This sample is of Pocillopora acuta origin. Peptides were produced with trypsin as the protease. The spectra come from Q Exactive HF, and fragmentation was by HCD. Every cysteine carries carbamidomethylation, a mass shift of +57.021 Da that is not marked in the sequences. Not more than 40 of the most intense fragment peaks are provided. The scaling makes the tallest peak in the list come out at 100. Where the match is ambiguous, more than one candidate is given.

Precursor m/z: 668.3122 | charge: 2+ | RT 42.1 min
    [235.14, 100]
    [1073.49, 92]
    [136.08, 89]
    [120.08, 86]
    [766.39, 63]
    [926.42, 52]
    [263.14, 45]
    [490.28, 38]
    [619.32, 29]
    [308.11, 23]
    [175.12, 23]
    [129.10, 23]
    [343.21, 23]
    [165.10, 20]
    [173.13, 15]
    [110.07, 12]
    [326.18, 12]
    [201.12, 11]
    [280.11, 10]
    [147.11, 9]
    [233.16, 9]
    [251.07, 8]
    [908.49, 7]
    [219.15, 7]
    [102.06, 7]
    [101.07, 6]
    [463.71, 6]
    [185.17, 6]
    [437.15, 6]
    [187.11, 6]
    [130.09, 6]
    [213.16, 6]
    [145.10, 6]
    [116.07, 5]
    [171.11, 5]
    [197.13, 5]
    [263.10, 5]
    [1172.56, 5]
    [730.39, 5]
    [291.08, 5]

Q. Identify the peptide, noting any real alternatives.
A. YVFCFEFPAR (near certain)

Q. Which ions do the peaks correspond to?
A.
102.06,E immonium
120.08,F immonium
136.08,Y immonium
175.12,y1
235.14,a2
263.14,b2
280.11,int. FC-CO
308.11,int. FC
326.18,y3-NH3
343.21,y3
437.15,int. CFE
463.71,y7²⁺
490.28,y4
619.32,y5
766.39,y6
926.42,y7
1073.49,y8
1172.56,y9

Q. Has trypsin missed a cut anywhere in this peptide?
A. No missed cleavages.

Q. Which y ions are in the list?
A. y1, y3, y4, y5, y6, y7, y8 and y9.

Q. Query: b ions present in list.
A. b2.